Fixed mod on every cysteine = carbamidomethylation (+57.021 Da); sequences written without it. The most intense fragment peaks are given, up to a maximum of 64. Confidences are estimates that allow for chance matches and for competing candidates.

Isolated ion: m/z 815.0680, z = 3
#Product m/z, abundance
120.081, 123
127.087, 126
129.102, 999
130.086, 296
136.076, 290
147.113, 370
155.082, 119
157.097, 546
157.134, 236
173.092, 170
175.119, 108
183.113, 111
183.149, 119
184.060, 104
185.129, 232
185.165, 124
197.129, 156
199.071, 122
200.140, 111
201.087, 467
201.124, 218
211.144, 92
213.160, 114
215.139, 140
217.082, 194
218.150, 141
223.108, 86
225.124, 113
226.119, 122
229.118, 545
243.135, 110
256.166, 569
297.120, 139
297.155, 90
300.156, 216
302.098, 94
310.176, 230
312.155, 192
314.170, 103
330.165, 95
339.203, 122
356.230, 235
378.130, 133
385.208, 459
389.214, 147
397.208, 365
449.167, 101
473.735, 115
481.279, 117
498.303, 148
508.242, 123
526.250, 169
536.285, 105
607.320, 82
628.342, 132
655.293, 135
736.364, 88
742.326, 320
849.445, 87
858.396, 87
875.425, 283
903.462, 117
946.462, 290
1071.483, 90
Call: (+43.01)-LAKAAFDDAIAELDTLSEESYK
Reliability: 99%
PTMs: carbamylation on the N-terminus
Molecular formula: C107H167N25O40
Theoretical neutral mass: 2442.1802 Da
Precursor error: +0.8 ppm
Matched intensity: 83%
Backbone bonds with an ion: 12 of 21
Organism: Homo sapiens
Neutral mass: 2442.182 Da
Stretches of unproven order: A2-K3, F6-D8, I10-L13, D14-L16
Ions assigned: 120.08 -> imm. F, 129.10 -> a1, 130.09 -> y1-NH3, 136.08 -> imm. Y, 147.11 -> y1, 157.10 -> b1, 157.13 -> int. AI-CO, 173.09 -> int. AE-CO, 183.11 -> int. LS-H2O, 185.13 -> int. AI, 197.13 -> int. TL-H2O, 199.07 -> int. DT-H2O, 200.14 -> a2, 201.09 -> int. AE, 201.12 -> int. LS, 215.14 -> int. TL, 217.08 -> int. DT, 225.12 -> int. EL-H2O, 229.12 -> int. LD, 243.14 -> int. EL, 256.17 -> int. AIA, 300.16 -> int. DAI, 302.10 -> int. DDA, 310.18 -> y2, 312.16 -> int. LDT-H2O, 314.17 -> int. IAE, 330.17 -> int. LDT, 339.20 -> b3-NH3, 356.23 -> b3, 378.13 -> int. FDD, 385.21 -> int. AIAE, 397.21 -> y3, 449.17 -> int. AFDD, 473.74 -> b9^2+, 481.28 -> b5-NH3, 498.30 -> b5, 508.24 -> y4-H2O, 526.25 -> y4, 628.34 -> b6-NH3, 655.29 -> y5, 742.33 -> y6, 858.40 -> b8-NH3, 875.43 -> b8, 946.46 -> b9, 1071.48 -> y9

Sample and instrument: The sample is from Homo sapiens. Conditions of this sample: clinical group: histologically normal; time: fetal; material: testis; extract: basic reversed-phase peptide fractionation; method: basic reversed-phase fractionation, LTQ Orbitrap Elite; fraction: 13. Proteins were cut into peptides with trypsin. Method used for fragmentation: HCD.